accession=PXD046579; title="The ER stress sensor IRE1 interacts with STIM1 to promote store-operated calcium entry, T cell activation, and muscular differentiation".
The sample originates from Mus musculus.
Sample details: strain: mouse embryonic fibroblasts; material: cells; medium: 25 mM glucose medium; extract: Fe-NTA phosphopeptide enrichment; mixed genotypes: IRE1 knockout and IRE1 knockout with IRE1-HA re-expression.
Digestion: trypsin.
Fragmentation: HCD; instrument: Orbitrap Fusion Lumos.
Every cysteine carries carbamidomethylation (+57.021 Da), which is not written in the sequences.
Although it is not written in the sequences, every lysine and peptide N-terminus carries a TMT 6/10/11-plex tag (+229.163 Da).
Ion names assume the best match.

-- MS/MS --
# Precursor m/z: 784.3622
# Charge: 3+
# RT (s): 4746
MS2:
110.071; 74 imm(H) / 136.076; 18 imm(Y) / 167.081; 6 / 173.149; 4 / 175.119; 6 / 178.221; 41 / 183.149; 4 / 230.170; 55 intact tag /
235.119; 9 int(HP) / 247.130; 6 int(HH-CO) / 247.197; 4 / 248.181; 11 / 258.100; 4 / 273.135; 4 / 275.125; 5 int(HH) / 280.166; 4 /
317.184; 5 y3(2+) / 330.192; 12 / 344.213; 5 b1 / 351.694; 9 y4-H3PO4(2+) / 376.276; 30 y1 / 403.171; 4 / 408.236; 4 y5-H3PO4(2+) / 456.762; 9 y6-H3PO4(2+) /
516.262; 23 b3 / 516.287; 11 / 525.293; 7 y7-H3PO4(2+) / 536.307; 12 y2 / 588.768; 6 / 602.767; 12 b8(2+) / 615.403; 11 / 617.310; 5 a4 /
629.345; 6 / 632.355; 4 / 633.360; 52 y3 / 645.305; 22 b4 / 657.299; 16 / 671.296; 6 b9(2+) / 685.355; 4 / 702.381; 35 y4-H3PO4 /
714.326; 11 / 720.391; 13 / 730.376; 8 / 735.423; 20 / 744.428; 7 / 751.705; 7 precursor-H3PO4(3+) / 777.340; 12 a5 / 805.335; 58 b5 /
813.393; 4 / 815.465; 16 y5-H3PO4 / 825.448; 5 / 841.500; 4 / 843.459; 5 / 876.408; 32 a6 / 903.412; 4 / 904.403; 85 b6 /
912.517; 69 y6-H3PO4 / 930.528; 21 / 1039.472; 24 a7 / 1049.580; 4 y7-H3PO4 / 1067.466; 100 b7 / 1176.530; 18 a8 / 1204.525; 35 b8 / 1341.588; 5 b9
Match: NGDECVYHHPIS[+79.9663]PCK
How sure: almost certain
Mods: phosphorylation on S12
Theoretical neutral mass: 2350.0641 Da
Mass error: +0.3 ppm
Intensity explained: 77%
Bond coverage: 11 of 14
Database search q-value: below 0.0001
From protein: Zinc finger CCCH domain-containing protein 14 (Zc3h14, Q8BJ05)
Observed mass: 2350.065 Da